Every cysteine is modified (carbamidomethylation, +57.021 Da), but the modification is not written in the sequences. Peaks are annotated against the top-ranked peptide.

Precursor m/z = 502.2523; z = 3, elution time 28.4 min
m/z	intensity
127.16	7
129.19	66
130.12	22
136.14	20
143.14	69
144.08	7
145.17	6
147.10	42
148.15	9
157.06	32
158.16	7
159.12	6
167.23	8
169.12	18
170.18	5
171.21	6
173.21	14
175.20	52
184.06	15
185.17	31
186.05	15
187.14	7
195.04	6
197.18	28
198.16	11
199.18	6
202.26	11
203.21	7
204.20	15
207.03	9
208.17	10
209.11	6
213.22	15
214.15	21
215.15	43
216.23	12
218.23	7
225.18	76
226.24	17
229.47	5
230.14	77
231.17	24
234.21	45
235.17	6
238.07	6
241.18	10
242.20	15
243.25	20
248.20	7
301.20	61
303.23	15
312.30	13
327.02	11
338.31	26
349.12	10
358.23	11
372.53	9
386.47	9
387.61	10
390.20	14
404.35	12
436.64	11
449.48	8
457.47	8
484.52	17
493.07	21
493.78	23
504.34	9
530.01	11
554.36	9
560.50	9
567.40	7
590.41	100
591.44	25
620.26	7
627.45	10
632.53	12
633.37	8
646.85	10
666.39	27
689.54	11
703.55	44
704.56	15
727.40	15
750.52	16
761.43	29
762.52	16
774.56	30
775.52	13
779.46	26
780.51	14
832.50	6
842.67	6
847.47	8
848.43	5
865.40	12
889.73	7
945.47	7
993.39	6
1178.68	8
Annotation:
y1-H2O 129.19
b2 143.14
y1 147.10
y3++ 175.20
b3 214.15
y2 234.21
y3 349.12
y10++ 554.36
y6 590.41
y6 isotope 591.44
b13-H2O++ 627.45
y7 750.52
y8-H2O 847.47
y8 865.40
y9 993.39
y11 1178.68
Candidate: AAALANKDCGALDSK [firm]
Calculated mass: 1503.7351 Da
Precursor mass error: -0.0 ppm
Backbone bonds with an ion: 11 of 14
Order not shown by the fragments: G10-L12

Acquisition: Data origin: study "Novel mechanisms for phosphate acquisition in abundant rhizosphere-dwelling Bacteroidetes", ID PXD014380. In terms of species, the sample is from Flavobacterium sp. 316. Sample conditions: strain: DSM2064 (UW101); treatment: phosphate replete; dose: 1.4 mM KH2PO4; medium: Minimal A medium with glucose. Enzyme: trypsin. Spectra from Orbitrap Fusion ETD. Fragment tolerance: 0.5 m/z.